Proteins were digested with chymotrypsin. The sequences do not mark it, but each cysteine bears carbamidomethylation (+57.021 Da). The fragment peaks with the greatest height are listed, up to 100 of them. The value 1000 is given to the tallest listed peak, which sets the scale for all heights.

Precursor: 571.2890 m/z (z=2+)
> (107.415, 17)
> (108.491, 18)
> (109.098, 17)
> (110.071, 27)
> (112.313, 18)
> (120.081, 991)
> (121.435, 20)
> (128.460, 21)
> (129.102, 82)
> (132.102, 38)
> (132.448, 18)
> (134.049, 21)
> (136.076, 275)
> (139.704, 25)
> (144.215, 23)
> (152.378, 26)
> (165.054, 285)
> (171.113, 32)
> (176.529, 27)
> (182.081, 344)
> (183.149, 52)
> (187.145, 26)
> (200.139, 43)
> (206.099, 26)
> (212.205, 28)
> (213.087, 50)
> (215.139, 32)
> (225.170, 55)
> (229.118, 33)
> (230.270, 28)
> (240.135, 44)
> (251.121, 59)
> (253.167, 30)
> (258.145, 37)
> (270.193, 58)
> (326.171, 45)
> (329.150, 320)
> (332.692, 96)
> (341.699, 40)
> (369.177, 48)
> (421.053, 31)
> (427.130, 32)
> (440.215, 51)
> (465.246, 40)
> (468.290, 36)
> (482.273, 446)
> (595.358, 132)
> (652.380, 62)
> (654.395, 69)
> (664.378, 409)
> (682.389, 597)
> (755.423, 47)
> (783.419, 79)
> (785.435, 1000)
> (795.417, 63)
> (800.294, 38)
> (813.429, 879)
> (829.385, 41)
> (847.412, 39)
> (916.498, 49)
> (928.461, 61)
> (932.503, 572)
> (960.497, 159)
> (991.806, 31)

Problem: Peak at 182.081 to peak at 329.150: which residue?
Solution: The residue mass of phenylalanine (F) is 147.068, which matches the gap of 147.069.

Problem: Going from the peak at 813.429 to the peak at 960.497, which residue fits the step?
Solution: gap=147.068; residue=phenylalanine (F); residue mass=147.068

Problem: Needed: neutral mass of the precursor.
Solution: 1140.563 Da; that is (m/z − 1.00728) times 2.

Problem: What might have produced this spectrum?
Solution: RLPDISMFY [high, 99%]

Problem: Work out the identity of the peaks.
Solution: 182.081 is y1 | 329.150 is y2 | 270.193 is b2 | 482.273 is b4 | 595.358 is b5 | 682.389 is b6 | 341.699 is b6^2 | 813.429 is b7 | 960.497 is b8 | 253.167 is b2-NH3 | 465.246 is b4-NH3 | 664.378 is b6-H2O | 332.692 is b6-H2O^2 | 795.417 is b7-H2O | 654.395 is a6 | 785.435 is a7 | 932.503 is a8 | 213.087 is internal PD | 229.118 is internal DI | 326.171 is internal LPD | 120.081 is immonium F | 136.076 is immonium Y

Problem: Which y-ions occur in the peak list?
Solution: y1 and y2.

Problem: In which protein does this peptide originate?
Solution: NADH dehydrogenase [ubiquinone] 1 alpha subcomplex subunit 10, mitochondrial (nuo-4, Q21233), residues 130 to 138.

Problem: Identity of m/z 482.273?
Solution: The ion at m/z 482.273 is b4, corresponding to the first 4 residues (RLPD), charge 1+.